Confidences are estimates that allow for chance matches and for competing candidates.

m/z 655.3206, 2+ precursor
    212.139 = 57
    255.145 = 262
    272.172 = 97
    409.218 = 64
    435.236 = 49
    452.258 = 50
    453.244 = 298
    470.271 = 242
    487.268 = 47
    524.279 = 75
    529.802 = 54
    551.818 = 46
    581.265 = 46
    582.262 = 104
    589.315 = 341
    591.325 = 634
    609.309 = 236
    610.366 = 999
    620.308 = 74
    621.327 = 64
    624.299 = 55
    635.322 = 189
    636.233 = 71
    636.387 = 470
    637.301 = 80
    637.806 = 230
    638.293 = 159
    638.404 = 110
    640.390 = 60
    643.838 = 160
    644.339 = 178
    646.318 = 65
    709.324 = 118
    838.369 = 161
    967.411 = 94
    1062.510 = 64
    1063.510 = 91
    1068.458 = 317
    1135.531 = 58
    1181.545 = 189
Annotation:
- y4, 581.27
- y9-H2O(2+), 582.26
- p-H2O(2+), 646.32
- y5, 709.32
- y6, 838.37
- y7, 967.41
- y8, 1068.46
- b9, 1135.53
- y9, 1181.55
Likeliest peptide: KLTEEQNYQ(deam)R, probability 80%; alternatively KLTEEQN(deam)YQR, probability 10%; alternatively KLTEEQ(deam)NYQR, probability 5%
Same sequence; the site is what is uncertain.

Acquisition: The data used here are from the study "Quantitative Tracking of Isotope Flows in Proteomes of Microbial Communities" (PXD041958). Digestion enzyme: trypsin. How were the spectra acquired? On LTQ Orbitrap Velos, using CID.